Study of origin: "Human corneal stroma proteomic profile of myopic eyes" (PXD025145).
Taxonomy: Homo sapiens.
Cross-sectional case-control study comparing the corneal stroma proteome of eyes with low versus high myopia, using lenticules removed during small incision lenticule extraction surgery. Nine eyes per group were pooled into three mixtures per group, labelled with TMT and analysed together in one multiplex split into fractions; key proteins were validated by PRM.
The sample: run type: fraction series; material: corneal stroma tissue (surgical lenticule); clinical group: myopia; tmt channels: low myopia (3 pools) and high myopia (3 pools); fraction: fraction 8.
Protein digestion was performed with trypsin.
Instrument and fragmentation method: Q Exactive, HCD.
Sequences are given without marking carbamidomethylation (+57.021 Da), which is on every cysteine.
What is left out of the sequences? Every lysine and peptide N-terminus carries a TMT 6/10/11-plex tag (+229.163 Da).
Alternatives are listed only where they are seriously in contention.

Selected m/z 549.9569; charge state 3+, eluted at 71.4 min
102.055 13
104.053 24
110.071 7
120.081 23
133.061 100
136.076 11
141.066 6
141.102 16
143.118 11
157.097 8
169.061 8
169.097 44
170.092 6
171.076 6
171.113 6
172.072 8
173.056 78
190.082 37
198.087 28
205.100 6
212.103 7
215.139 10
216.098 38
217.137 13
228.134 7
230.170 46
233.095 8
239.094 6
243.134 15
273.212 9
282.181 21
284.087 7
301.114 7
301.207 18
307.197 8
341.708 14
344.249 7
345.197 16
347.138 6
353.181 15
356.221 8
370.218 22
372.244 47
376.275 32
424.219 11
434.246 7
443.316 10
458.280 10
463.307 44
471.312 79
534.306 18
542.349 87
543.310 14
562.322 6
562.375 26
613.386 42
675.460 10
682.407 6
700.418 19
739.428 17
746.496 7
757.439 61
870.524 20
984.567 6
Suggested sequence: AAVAASGLNTMLEGN, confident
PTMs: only the fixed ones
Formula: C66[13C]4H119N18[15N]O24S
Precursor error: -0.7 ppm
Bond coverage: 11 of 14
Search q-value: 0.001
Protein: Transforming growth factor-beta-induced protein ig-h3 (TGFBI, Q15582)
Protein's organism: Homo sapiens
Observed mass: 1646.849 Da
Peptide ends: one end was not made by the enzyme
Order taken from the database: T10-E13
Interpreted peaks:
ion	m/z
y1	133.061
y2	190.082
b1	301.207
b2	372.244
b3	471.312
b4	542.349
b5	613.386
b6	700.418
b7	757.439
b8	870.524
b9	984.567
y2-H2O	172.072
y2-NH3	173.056
y3-H2O	301.114
b6-H2O	682.407
b7-H2O	739.428
a1	273.212
a2	344.249
a3	443.316
internal AV-CO	143.118
internal AV	171.113
internal NT-H2O	198.087
internal TM-CO	205.100
internal LE-CO	215.139
internal NT	216.098
internal LN	228.134
internal TM	233.095
internal LE	243.134
internal NTM	347.138
imm E	102.055
imm M	104.053
tag ion	230.170